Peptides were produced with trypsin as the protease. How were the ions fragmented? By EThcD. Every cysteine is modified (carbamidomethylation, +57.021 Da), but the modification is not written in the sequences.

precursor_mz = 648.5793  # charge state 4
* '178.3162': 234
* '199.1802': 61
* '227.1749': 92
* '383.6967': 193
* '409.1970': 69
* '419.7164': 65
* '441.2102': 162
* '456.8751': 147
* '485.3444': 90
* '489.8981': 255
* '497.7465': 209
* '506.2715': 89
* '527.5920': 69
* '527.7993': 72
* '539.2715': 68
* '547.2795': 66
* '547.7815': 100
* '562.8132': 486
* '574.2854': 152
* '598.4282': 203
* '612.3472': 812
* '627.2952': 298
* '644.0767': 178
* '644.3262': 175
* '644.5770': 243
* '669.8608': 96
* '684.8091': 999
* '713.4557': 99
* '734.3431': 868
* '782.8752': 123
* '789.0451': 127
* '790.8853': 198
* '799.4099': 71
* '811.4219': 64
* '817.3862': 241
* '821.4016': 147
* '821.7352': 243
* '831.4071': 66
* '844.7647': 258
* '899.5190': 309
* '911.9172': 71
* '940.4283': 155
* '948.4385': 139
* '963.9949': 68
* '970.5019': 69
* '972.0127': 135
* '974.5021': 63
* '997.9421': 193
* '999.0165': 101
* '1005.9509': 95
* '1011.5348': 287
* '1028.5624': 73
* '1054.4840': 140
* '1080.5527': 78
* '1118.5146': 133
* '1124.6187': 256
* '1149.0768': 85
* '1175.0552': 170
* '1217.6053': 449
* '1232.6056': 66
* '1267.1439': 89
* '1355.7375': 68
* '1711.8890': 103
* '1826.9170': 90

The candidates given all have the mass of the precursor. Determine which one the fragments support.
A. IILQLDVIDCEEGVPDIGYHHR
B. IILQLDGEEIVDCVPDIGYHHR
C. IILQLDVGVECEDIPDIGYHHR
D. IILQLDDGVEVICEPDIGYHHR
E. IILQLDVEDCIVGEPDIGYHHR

Option: B; peptide: IILQLDGEEIVDCVPDIGYHHR.

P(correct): 0.99
Peak identities: y_11²⁺ (684.8091); y_12²⁺ (734.3431); c_21²⁺ (1217.6053); c_8 (899.5190); y_10²⁺ (627.2952); b_9 (1011.5348); b_10 (1124.6187); y_12³⁺ (489.8981); z_21³⁺+i (821.7352); prec-NH3⁴⁺+i (644.5770); y_8²⁺ (497.7465); c_5 (598.4282); y_13²⁺ (790.8853); z_6²⁺ (383.6967); z_17²⁺ (997.9421); prec-H2O⁴⁺ (644.0767); prec-NH3⁴⁺ (644.3262); z_20²⁺ (1175.0552); z_7²⁺ (441.2102); z_16²⁺ (940.4283); z_21³⁺ (821.4016); y_11³⁺ (456.8751); z_18²⁺ (1054.4840); y_16²⁺ (948.4385); z_19²⁺ (1118.5146); y_20³⁺ (789.0451); z_13²⁺ (782.8752); c_15 (1711.8890); c_6 (713.4557); y_17²⁺ (1005.9509); b_2 (227.1749); c_4 (485.3444); c_16 (1826.9170); c_20²⁺ (1149.0768); c_9 (1028.5624); z_15²⁺ (911.9172); y_13³⁺ (527.5920); c_12 (1355.7375); z_9²⁺ (539.2715); y_9²⁺ (547.2795); a_2 (199.1802)